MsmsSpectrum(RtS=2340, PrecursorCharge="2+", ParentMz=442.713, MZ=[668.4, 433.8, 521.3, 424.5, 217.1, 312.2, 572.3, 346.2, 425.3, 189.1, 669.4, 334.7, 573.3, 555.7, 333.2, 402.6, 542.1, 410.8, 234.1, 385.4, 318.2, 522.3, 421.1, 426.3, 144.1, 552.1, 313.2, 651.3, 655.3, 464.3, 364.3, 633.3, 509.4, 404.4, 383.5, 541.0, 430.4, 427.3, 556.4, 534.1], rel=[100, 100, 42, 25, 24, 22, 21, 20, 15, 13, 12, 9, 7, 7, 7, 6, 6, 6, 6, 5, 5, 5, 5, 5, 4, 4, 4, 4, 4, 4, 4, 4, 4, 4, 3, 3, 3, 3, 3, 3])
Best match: DTFGMVSK
Assignment confidence: confident
Molecular formula: C38H61N9O13S
Calculated mass: 883.4110 Da
Cleavages seen: 5 of 7
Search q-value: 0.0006
Protein: Precursor of the S-layer proteins (slpA, Q183M8)
Location: 146-153
Neutral mass: 883.411 Da
Order not fixed by the main ion series: D1-T2, S7-K8
Peaks accounted for: 189.1 a2, 217.1 b2, 234.1 y2, 333.2 y3, 334.7 y6++, 346.2 b3-H2O, 364.3 b3, 421.1 b4, 433.8 prec-H2O++, 464.3 y4, 521.3 y5, 522.3 y5 iso1, 534.1 b5-H2O, 552.1 b5, 633.3 b6-H2O, 668.4 y6, 669.4 y6 iso1

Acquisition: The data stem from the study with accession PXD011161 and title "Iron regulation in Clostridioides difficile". Derived from Clostridioides difficile 050-P50-2011. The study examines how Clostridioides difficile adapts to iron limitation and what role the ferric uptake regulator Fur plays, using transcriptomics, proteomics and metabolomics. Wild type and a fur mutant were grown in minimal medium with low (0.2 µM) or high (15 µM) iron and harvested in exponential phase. Sample details: material: cells (cytoplasmic proteome); genotype: wild type; treatment: low iron; dose: 0.2 µM iron; time: exponential growth phase; medium: Clostridium difficile minimal medium (CDMM). The proteins had been digested by trypsin. The peptide ions were fragmented by CID; the mass spectrometer was LTQ Orbitrap Elite. Expect fragment mass errors of up to 0.5 m/z.